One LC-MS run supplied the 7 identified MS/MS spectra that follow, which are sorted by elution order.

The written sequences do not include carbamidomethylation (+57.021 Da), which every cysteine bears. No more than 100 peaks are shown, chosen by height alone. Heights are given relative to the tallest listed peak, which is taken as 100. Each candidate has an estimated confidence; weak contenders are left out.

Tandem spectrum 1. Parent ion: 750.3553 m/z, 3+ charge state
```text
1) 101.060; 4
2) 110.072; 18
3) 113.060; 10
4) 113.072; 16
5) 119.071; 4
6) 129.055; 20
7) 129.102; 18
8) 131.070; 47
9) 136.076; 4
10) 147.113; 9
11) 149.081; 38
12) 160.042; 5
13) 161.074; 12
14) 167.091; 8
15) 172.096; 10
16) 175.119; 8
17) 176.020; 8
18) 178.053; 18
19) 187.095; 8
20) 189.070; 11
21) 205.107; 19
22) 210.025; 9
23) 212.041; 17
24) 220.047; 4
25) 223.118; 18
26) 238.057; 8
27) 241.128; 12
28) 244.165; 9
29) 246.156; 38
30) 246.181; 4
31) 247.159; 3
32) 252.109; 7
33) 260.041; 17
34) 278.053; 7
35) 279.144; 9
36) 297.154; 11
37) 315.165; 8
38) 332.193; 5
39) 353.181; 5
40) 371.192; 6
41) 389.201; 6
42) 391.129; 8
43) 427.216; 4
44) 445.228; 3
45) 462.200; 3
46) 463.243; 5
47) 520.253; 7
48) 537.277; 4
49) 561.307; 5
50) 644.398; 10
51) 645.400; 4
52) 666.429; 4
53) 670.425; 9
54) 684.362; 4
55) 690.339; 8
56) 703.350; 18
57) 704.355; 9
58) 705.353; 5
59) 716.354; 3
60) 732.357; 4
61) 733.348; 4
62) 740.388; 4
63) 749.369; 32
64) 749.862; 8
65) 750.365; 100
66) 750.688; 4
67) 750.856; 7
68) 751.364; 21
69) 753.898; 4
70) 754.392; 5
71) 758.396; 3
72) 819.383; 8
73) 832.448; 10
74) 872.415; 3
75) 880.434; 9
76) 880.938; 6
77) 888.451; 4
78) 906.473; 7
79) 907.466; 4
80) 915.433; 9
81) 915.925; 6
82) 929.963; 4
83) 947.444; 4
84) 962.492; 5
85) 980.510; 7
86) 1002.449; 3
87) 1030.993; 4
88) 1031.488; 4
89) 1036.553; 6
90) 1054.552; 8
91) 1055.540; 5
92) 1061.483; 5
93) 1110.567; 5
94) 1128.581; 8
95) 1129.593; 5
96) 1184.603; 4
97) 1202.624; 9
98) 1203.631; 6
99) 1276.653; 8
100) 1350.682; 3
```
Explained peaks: 175.119 [y1 +R], 246.156 [y2 +A], 690.339 [y6], 819.383 [y7 +E], 947.444 [y8 +Q], 1061.483 [y9 +N], 716.354 [y12^2 +KNK], 880.434 [y15^2 +AQE], 929.963 [y16^2 +V], 1030.993 [y18^2 +SD], 189.070 [b2 +GM], 391.129 [b4 +SD], 1002.449 [b18^2], 161.074 [a2], 247.159 [y2 iso1], 880.938 [y15^2 iso1], 1031.488 [y18^2 iso1]
Plausible peptides:
#1 GMSDVAQEKNKNQEESIDAR - 0.99
Modifications: none | Molecular formula: C89H149N29O37S | Intensity explained: 14% | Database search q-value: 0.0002 | Organism: Mus musculus

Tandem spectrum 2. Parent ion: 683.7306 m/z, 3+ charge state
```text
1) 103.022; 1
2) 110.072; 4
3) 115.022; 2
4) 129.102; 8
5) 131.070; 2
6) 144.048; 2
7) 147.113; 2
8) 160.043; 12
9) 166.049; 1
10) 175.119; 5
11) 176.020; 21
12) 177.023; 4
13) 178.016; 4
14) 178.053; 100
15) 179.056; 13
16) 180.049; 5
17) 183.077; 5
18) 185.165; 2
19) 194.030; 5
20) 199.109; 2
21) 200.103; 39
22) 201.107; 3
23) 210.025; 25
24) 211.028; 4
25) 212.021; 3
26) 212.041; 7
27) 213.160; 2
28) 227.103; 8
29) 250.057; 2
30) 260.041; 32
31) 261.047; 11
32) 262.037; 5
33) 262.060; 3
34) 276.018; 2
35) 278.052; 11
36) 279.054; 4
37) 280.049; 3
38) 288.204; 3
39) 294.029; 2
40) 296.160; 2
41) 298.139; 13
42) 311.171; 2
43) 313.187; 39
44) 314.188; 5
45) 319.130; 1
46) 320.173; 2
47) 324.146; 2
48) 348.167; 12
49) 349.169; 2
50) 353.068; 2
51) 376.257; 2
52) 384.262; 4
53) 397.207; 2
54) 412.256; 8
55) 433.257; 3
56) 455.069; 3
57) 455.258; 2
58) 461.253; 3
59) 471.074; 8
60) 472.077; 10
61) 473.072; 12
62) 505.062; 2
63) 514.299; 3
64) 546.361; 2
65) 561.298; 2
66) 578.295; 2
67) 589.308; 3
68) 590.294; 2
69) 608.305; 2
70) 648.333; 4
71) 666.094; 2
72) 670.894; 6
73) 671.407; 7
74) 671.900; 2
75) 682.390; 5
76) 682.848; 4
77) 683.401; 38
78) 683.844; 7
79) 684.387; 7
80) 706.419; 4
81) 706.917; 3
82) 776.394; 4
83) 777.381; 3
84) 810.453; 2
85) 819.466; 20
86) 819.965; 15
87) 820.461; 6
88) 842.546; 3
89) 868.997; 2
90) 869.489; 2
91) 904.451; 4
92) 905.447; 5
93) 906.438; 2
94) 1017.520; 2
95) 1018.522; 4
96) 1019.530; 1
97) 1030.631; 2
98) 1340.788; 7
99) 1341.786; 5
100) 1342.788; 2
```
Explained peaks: 147.113 [y1 +K], 376.257 [y3 +TK], 546.361 [y5 +GI], 842.546 [y8 +PAK], 1030.631 [y10 +TS], 1340.788 [y14], 670.894 [y14^2], 706.419 [y15^2 +A], 819.466 [y17^2 +PE], 868.997 [y18^2 +V], 200.103 [b2 +AQ], 313.187 [b3 +L], 412.256 [b4 +V], 129.102 [y1-H2O], 810.453 [y17-H2O^2], 183.077 [b2-NH3], 296.160 [b3-NH3], 384.262 [a4], 298.139 [internal PEA], 311.171 [internal PGGV], 397.207 [internal VPEA], 201.107 [b2 iso1], 314.188 [b3 iso1], 706.917 [y15^2 iso1], 819.965 [y17^2 iso1], 820.461 [y17^2 iso2], 1341.786 [y14 iso1], 1342.788 [y14 iso2]
Plausible peptides:
#1 AQLVPEAPGGVTSPAKGITKK - 0.99
Modifications: none | Molecular formula: C91H157N25O28 | Intensity explained: 30% | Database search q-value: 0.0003 | Organism: Mus musculus

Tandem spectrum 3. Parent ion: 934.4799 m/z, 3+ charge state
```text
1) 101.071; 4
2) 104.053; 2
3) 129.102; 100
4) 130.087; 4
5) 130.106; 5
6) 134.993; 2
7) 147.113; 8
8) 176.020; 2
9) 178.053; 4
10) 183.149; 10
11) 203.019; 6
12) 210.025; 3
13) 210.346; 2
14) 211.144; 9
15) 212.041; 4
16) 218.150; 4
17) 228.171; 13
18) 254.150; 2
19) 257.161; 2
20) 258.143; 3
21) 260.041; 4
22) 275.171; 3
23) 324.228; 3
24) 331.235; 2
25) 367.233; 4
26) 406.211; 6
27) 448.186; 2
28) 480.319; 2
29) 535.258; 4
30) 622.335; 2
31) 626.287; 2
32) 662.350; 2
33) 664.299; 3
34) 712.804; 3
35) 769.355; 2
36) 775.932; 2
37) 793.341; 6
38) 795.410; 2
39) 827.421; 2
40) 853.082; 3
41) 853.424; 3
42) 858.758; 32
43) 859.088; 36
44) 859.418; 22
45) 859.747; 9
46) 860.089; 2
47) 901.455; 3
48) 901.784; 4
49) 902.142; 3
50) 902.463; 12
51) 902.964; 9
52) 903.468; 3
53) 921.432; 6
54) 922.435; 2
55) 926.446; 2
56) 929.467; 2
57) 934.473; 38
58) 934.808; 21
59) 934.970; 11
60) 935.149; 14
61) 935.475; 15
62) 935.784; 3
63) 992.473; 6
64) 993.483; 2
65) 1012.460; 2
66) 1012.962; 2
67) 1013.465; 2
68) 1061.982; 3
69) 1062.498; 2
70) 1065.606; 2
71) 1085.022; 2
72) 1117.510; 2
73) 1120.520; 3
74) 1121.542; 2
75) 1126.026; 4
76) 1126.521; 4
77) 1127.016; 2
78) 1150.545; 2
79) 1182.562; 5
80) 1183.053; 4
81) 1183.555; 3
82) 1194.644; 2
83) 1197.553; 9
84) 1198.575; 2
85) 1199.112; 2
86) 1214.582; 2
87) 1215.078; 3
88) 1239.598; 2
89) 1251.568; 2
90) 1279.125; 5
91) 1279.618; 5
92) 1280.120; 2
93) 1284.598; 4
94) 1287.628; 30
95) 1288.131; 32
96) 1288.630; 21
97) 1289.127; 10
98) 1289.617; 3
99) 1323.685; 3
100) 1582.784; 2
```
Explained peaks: 147.113 [y1 +K], 275.171 [y2 +Q], 406.211 [y3 +M], 535.258 [y4 +E], 664.299 [y5 +E], 793.341 [y6 +E], 921.432 [y7 +K], 992.473 [y8 +A], 1120.520 [y9 +Q], 1251.568 [y10 +M], 626.287 [y10^2], 1012.460 [y16^2], 1061.982 [y17^2 +V], 1126.026 [y18^2 +Q], 1182.562 [y19^2 +L], 1287.628 [y21^2 +PL], 858.758 [y21^3], 901.455 [y22^3 +K], 228.171 [b2 +VK], 775.932 [b13^2], 129.102 [y1-H2O], 130.087 [y1-NH3], 257.161 [y2-H2O], 258.143 [y2-NH3], 1117.510 [y18-NH3^2], 1279.125 [y21-NH3^2], 211.144 [b2-NH3], 934.473 [parent^3], 324.228 [internal PLL], 101.071 [imm. Q], 104.053 [imm. M], 130.106 [y1-H2O iso1], 859.088 [y21^3 iso1], 859.418 [y21^3 iso2], 859.747 [y21^3 iso3], 901.784 [y22^3 iso1], 922.435 [y7 iso1], 934.808 [parent^3 iso1], 935.149 [parent^3 iso2], 993.483 [y8 iso1], 1012.962 [y16^2 iso1], 1013.465 [y16^2 iso2], 1126.521 [y18^2 iso1], 1127.016 [y18^2 iso2], 1183.053 [y19^2 iso1], 1183.555 [y19^2 iso2], 1279.618 [y21-NH3^2 iso1], 1280.120 [y21-NH3^2 iso2], 1288.131 [y21^2 iso1], 1288.630 [y21^2 iso2], 1289.127 [y21^2 iso3]
Plausible peptides:
#1 VKPLLQVTRQEEEMQAKEEEMQK - 0.99
Modifications: none | Molecular formula: C118H201N33O41S2 | Intensity explained: 74% | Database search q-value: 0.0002 | Organism: Mus musculus

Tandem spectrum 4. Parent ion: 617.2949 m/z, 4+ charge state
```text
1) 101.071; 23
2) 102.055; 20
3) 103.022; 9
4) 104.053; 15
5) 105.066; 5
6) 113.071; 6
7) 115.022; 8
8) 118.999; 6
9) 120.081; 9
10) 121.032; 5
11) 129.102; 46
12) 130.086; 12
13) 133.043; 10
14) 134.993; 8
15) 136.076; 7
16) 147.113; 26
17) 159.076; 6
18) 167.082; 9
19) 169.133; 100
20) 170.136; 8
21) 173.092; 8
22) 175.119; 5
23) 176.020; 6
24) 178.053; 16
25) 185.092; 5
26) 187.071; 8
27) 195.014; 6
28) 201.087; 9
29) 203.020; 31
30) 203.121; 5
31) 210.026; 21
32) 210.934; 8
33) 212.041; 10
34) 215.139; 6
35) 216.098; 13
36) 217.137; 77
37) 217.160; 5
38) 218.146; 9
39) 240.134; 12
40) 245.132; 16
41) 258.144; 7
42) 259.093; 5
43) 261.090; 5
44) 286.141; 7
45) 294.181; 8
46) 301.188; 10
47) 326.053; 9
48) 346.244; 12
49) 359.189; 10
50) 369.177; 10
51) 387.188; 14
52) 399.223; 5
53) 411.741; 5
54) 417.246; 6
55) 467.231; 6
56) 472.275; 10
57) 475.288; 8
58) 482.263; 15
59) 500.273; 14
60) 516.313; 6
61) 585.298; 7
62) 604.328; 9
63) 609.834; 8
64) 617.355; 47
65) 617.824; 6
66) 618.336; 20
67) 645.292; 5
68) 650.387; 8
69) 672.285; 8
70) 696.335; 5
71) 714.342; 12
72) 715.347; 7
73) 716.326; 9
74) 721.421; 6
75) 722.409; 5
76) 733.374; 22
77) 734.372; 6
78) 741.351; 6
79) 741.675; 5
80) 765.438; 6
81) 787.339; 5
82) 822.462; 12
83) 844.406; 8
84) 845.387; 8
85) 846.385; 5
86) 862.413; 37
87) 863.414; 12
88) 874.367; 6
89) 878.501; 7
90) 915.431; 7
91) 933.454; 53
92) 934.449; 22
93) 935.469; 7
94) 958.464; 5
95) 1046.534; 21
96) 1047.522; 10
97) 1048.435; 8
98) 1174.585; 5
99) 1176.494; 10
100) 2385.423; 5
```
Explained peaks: 147.113 [y1 +K], 218.146 [y2 +A], 346.244 [y3 +K], 475.288 [y4 +E], 604.328 [y5 +E], 733.374 [y6 +E], 862.413 [y7 +E], 933.454 [y8 +A], 467.231 [y8^2], 1046.534 [y9 +L], 1174.585 [y10 +Q], 741.351 [y19^3], 245.132 [b2 +LM], 645.292 [b5 +EDR], 958.464 [b8 +IAE], 129.102 [y1-H2O], 130.086 [y1-NH3], 844.406 [y7-H2O], 845.387 [y7-NH3], 915.431 [y8-H2O], 217.137 [a2], 369.177 [internal EEK-H2O], 387.188 [internal EEK], 101.071 [imm. Q], 102.055 [imm. E], 104.053 [imm. M], 133.043 [imm. C(cam)], 734.372 [y6 iso1], 846.385 [y7-NH3 iso1], 863.414 [y7 iso1]
Plausible peptides:
#1 LMEDRIAECSSQLAEEEEKAK - 0.99
Modifications: only the fixed ones | Molecular formula: C100H168N28O40S2 | Intensity explained: 41% | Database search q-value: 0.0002 | Organism: Mus musculus

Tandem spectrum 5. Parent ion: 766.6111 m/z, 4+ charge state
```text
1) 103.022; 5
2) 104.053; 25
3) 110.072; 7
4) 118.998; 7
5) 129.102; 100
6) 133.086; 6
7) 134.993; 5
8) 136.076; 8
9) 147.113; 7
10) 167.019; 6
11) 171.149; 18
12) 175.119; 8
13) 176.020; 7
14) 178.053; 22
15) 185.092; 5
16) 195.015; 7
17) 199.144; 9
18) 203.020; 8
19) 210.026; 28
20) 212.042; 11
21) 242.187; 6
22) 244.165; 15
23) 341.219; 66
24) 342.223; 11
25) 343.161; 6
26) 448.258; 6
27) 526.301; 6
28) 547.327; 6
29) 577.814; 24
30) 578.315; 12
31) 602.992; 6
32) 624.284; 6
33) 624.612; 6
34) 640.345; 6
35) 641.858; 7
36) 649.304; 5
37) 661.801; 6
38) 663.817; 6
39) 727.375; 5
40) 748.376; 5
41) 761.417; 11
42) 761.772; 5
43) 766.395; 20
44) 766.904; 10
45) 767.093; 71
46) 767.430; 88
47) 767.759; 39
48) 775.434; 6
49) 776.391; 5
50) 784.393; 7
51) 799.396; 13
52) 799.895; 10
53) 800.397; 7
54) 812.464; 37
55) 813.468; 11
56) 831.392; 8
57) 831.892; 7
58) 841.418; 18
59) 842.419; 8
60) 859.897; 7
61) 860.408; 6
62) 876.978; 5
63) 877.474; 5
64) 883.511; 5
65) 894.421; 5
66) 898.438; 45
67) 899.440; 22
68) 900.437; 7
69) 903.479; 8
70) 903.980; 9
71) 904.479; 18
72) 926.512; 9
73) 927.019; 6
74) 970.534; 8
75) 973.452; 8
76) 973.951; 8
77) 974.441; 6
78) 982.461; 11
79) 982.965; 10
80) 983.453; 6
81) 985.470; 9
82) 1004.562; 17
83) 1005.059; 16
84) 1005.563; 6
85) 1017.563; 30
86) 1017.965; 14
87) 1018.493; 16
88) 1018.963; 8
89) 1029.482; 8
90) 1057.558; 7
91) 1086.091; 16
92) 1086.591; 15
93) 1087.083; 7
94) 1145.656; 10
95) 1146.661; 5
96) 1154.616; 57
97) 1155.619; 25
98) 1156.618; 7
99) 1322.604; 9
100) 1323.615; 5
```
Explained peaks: 147.113 [y1 +K], 244.165 [y2 +P], 341.219 [y3 +P], 526.301 [y6 +GGA], 640.345 [y7 +N], 727.375 [y8 +S], 784.393 [y9 +G], 841.418 [y10 +G], 898.438 [y11 +G], 1029.482 [y12 +M], 1322.604 [b11], 661.801 [b11^2], 831.392 [b14^2 +PLE], 859.897 [b15^2 +G], 982.461 [b18^2 +STG], 1017.965 [b19^2 +A], 129.102 [y1-H2O], 894.421 [b16-H2O^2], 973.452 [b18-H2O^2], 104.053 [imm. M], 110.072 [imm. H], 342.223 [y3 iso1], 831.892 [b14^2 iso1], 842.419 [y10 iso1], 899.440 [y11 iso1], 900.437 [y11 iso2], 973.951 [b18-H2O^2 iso1], 982.965 [b18^2 iso1], 1323.615 [b11 iso1]
Plausible peptides:
#1 MCSLHDQLSHLPLEGSTGAMGGGSNGGAPPK - 0.90
Modifications: only the fixed ones | Molecular formula: C126H203N39O44S3 | Intensity explained: 33% | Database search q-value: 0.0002 | Organism: Mus musculus

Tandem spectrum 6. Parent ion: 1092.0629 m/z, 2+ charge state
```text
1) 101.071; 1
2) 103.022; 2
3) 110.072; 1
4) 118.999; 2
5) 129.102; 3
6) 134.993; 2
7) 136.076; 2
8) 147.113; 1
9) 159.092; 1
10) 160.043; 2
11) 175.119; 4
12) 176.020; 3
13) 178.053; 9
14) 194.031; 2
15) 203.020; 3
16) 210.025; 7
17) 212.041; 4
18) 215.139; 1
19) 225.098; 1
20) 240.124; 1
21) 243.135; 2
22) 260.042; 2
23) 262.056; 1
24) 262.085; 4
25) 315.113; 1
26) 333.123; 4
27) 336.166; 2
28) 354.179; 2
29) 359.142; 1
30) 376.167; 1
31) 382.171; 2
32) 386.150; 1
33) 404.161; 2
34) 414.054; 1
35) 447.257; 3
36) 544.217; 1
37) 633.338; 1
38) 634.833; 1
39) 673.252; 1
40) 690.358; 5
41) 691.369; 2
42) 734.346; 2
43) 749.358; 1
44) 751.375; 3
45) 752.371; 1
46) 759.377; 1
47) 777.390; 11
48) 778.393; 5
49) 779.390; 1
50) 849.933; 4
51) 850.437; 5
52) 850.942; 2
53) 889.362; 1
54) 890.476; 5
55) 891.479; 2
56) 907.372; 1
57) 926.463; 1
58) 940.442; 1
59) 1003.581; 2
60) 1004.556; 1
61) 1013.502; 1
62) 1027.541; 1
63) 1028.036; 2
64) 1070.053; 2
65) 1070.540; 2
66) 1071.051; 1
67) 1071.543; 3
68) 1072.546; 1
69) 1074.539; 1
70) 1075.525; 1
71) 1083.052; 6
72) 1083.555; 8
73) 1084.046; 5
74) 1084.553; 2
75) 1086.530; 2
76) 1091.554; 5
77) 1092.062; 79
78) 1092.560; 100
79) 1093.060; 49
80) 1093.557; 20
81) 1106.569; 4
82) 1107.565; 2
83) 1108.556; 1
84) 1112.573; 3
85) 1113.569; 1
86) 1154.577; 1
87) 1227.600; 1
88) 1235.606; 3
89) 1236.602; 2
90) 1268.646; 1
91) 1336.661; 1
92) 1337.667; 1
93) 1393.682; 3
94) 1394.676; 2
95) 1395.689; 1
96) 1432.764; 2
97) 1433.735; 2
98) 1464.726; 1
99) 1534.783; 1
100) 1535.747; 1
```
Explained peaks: 175.119 [y1 +R], 751.375 [y6], 1013.502 [y8 +YV], 1112.573 [y9 +V], 1227.600 [y10 +D], 849.933 [y14^2], 1027.541 [y17^2 +ILE], 243.135 [b2 +EI], 1071.543 [b9], 734.346 [y6-NH3], 215.139 [a2], 1083.052 [parent-H2O^2], 1083.555 [parent-NH3^2], 1092.062 [parent^2], 136.076 [imm. Y], 850.437 [y14^2 iso1], 850.942 [y14^2 iso2], 1028.036 [y17^2 iso1], 1072.546 [b9 iso1], 1092.560 [parent^2 iso1], 1093.060 [parent^2 iso2], 1093.557 [parent^2 iso3], 1113.569 [y9 iso1]
Plausible peptides:
#1 EILEFPARDVYVPNTTYR - 0.99
Modifications: none | Molecular formula: C100H151N25O30 | Intensity explained: 64% | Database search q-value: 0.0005 | Organism: Mus musculus

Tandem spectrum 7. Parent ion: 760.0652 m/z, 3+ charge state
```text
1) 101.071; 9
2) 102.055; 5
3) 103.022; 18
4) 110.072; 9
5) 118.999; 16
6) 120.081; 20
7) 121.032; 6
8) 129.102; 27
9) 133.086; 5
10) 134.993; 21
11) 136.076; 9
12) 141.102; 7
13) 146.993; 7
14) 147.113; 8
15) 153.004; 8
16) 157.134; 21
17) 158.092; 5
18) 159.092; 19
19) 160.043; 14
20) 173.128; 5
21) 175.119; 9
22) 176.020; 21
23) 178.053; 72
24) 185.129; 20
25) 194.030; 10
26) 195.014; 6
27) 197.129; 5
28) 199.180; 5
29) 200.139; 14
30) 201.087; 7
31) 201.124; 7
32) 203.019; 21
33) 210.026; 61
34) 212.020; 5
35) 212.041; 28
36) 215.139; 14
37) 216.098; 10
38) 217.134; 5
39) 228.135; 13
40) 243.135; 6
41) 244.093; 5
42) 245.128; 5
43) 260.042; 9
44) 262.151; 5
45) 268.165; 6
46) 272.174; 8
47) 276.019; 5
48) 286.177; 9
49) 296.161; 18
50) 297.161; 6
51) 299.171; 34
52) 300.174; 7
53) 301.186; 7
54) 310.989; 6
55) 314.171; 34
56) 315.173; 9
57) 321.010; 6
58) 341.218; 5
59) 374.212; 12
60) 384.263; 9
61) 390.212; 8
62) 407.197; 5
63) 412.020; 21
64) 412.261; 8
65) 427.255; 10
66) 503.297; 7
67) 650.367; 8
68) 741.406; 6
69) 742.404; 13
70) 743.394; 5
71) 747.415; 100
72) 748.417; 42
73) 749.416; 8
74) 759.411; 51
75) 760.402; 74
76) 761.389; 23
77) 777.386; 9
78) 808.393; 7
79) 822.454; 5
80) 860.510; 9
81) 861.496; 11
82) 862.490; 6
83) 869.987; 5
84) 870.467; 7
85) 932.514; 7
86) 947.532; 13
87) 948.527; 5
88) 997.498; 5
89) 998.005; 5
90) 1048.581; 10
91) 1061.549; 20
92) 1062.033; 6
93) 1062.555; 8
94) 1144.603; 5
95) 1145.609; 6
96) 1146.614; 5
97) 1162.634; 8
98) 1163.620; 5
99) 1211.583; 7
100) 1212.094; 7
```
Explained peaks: 175.119 [y1 +R], 262.151 [y2 +S], 390.212 [y3 +Q], 503.297 [y4 +L], 650.367 [y5 +F], 747.415 [y6 +P], 374.212 [y6^2], 860.510 [y7 +L], 947.532 [y8 +S], 1048.581 [y9 +T], 1162.634 [y10 +N], 185.129 [b2 +AL], 299.171 [b3 +N], 412.261 [b4 +I], 158.092 [y1-NH3], 245.128 [y2-NH3], 1144.603 [y10-H2O], 1145.609 [y10-NH3], 157.134 [a2], 384.263 [a4], 341.218 [internal LNI], 101.071 [imm. Q], 120.081 [imm. F], 300.174 [b3 iso1], 748.417 [y6 iso1], 749.416 [y6 iso2], 1146.614 [y10-NH3 iso1]
Plausible peptides:
#1 ALNISDSSSQLNTSLPFLQSR - 0.99
Modifications: none | Molecular formula: C97H160N28O35 | Intensity explained: 29% | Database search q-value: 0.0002 | Organism: Mus musculus

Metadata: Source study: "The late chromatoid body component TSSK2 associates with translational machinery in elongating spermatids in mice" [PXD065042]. In terms of species, the sample is from Mus musculus. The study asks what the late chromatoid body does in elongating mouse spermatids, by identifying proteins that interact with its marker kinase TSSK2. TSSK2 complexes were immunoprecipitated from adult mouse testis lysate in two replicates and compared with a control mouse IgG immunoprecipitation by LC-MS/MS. Testis lysate in 1% Triton X-100; co-IP with anti-TSSK2 or mouse IgG on Protein G Dynabeads; on-bead digestion; nano-LC C18 40 min gradient; Q Exactive HF DDA top-10 HCD; Mascot/Proteome Discoverer search. Cleavage enzyme: trypsin. The measurements used Q Exactive HF as the mass spectrometer and HCD for fragmentation.